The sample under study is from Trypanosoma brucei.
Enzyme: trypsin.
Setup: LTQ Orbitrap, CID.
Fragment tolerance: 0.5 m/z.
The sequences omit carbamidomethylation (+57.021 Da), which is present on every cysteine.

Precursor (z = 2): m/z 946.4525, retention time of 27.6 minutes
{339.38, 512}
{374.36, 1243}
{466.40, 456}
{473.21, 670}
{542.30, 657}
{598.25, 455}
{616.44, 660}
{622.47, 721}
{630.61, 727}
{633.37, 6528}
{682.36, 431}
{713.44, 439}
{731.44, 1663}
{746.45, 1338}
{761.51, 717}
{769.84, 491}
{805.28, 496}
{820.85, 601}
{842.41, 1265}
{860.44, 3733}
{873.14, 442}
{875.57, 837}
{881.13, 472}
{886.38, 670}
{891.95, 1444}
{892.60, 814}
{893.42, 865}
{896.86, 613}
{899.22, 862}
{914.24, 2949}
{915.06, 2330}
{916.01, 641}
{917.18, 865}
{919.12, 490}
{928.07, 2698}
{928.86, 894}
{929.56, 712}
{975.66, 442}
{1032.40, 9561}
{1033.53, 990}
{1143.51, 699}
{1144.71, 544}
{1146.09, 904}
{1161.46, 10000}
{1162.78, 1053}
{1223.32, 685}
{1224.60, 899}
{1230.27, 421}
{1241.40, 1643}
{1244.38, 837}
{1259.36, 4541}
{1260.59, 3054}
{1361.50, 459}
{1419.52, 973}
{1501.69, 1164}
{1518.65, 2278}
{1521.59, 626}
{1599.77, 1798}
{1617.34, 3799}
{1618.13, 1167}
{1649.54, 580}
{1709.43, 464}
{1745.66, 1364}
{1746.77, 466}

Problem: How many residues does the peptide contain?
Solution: Residue count: 17.

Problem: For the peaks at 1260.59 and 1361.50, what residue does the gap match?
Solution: It works out to 100.91, which fits threonine (T) (residue mass 101.05).

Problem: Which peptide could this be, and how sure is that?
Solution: AALDCTVEGDNICVVQK
Assignment confidence: 99%

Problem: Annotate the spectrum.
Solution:
y3	374.36
y4	473.21
y5	633.37
y6	746.45
y8	975.66
y10	1161.46
y11	1260.59
y12	1361.50
y13	1521.59
y13^2	761.51
y15^2	875.57
b7	731.44
b9	917.18
b12	1259.36
b13	1419.52
b14	1518.65
b16	1745.66
y5-NH3	616.44
y10-H2O	1143.51
b7-H2O	713.44
b9-H2O	899.22
b12-H2O	1241.40
b14-NH3	1501.69
b15-H2O	1599.77
y7-H2O or b8-H2O	842.41
y7 or b8	860.44
y9 or b10	1032.40
b16 13C	1746.77

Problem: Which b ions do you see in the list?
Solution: b7, b9, b12, b13, b14 and b16.

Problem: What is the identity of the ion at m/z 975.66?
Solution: Ion: y8. m/z: 975.66. Corresponds to the last 8 residues (DNICVVQK), charge 1+.